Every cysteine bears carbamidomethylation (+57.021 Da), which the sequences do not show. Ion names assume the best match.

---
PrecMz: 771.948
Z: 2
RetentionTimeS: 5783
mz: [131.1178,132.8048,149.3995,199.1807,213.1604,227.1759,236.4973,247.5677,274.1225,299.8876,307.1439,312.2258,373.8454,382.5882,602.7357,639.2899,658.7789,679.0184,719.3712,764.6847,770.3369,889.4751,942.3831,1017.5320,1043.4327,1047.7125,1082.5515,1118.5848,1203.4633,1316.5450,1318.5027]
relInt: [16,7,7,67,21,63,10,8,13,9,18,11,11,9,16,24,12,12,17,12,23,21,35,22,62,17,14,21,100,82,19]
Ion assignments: 719.3712 -> y7, 889.4751 -> y9, 1017.5320 -> y11, 1118.5848 -> y12, 213.1604 -> b2, 312.2258 -> b3
Interpretation: VLVLTGAGISAESGIR
Est. probability: 0.90
Mods: none; Monoisotopic mass: 1541.8777 Da; Backbone bonds with an ion: 6 of 15; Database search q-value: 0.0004; Observed mass: 1541.881 Da
Likely interfering peptide: IILCTGDMGFGACK, charge 2, m/z 771.86; its peaks: 227.1759 -> b2, 307.1439 -> y2, 639.2899 -> y6, 770.3369 -> y7, 942.3831 -> y9, 1043.4327 -> y10, 1203.4633 -> y11, 1316.5450 -> y12

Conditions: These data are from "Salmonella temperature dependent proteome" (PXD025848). Taxonomy: Salmonella enterica subsp. enterica serovar Typhimurium str. 14028S. The sample: strain: 14028s (NCTC 12023); genotype: wild type; material: whole cell lysate; treatment: growth temperature 20 °C; medium: LB medium. Protein cleavage by trypsin. The peptides were measured on Q Exactive.